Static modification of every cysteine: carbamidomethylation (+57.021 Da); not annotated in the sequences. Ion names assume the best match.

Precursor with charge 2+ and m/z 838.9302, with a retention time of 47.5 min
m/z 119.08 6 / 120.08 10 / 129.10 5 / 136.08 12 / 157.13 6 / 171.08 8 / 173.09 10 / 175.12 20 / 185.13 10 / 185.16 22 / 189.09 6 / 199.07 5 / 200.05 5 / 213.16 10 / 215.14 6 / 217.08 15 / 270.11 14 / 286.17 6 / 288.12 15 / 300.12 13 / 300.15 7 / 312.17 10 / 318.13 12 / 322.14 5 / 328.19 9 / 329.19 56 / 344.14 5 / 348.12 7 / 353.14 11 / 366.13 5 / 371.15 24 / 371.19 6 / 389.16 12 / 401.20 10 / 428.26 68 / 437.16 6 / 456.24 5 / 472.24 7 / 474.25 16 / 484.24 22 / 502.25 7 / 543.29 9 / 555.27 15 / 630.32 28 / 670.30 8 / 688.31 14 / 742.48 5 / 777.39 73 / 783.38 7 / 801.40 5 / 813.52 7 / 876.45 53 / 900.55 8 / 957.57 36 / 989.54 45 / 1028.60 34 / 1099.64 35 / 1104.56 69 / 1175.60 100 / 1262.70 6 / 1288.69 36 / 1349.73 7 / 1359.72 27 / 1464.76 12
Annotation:
Imm-F: 120.08
internal AL-28: 157.13
internal TA: 173.09
y1: 175.12
internal AL: 185.13
internal LV-28: 185.16
a2: 189.09
b2-18: 199.07
b2-17: 200.05
internal LV: 213.16
b2: 217.08
internal N[Deamidated]TA-18: 270.11
internal TAL: 286.17
internal N[Deamidated]TA: 288.12
b3-18: 300.12
internal LAD: 300.15
y3-17: 312.17
b3: 318.13
internal DLV: 328.19
y3: 329.19
b4-18: 371.15
internal ALAD: 371.19
b4: 389.16
internal N[Deamidated]TAL: 401.20
y4: 428.26
a5: 474.25
b5-18: 484.24
b5: 502.25
y5: 543.29
b6-18: 555.27
y6: 630.32
b7-18: 670.30
b7: 688.31
y7: 777.39
b8-18: 783.38
b8: 801.40
y8: 876.45
y9: 989.54
y10: 1104.56
y11: 1175.60
y12: 1288.69
y13: 1359.72
Plausible peptides:
1) TN[Deamidated]TALADLVFSDVPGR | 0.95
PTMs: deamidation on N2; Elemental formula: C73H117N19O26; Precursor error: +2.5 ppm; Intensity explained: 79%; Bond coverage: 13 of 15; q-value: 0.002

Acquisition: Ancient human dental calculus specimens were analysed to compare how the demineralisation acid (EDTA or HCl) and the protein extraction method (ultrafiltration, acetone precipitation or SP3 magnetic beads) affect recovered proteome complexity and sequence coverage. Soluble and insoluble (GuHCl) protein fractions were processed separately or pooled, with extraction blanks run alongside. Sample conditions: organism: Homo sapiens; material: ancient dental calculus; protein fraction: insoluble (GuHCl). Protease used: trypsin.